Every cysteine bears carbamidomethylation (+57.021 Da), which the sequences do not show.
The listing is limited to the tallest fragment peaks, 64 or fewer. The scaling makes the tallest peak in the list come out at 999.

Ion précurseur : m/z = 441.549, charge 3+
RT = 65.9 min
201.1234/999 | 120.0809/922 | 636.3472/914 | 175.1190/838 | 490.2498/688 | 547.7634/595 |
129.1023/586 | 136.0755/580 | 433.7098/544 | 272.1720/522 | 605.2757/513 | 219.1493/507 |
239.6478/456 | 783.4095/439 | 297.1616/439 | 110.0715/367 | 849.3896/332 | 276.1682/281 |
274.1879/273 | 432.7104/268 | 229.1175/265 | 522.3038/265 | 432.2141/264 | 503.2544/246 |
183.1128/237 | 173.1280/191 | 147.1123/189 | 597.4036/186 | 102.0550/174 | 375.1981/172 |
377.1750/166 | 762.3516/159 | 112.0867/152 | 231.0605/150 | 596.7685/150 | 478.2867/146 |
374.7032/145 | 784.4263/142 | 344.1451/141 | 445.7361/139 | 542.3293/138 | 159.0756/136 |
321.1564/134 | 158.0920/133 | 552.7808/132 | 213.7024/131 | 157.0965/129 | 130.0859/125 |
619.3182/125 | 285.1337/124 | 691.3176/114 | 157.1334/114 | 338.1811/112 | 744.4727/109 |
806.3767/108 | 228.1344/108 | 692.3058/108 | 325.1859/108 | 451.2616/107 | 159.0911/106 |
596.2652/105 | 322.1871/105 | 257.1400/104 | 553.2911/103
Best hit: IDDISADDFRR (near certain)
Modified residues: none | Calculated mass: 1321.6262 Da | Backbone bonds with an ion: 7 of 10 | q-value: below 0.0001 | Neutral mass: 1321.625 Da | Order taken from the database: S5-D7, F9-R10
What each peak is:
- 112.0867: immonium R-NH3
- 120.0809: immonium F
- 158.0920: y1-NH3+
- 159.0756: int SA
- 175.1190: y1+
- 201.1234: a2+
- 229.1175: b2+
- 231.0605: int DD
- 239.6478: y3++
- 297.1616: y4++
- 344.1451: b3+
- 433.7098: y7++
- 478.2867: y3+
- 490.2498: y8++
- 547.7634: y9++
- 596.2652: y10-H2O++
- 596.7685: y10-NH3++
- 605.2757: y10++
- 691.3176: y5-NH3+
- 762.3516: y6-NH3+
- 849.3896: y7-NH3+

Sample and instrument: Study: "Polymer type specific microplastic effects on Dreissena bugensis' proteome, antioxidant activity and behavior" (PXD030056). Origin (species): Dreissena rostriformis bugensis. Sample conditions: material: digestive gland. Enzyme used for proteolysis: trypsin. Instrument for these spectra: Q Exactive HF-X.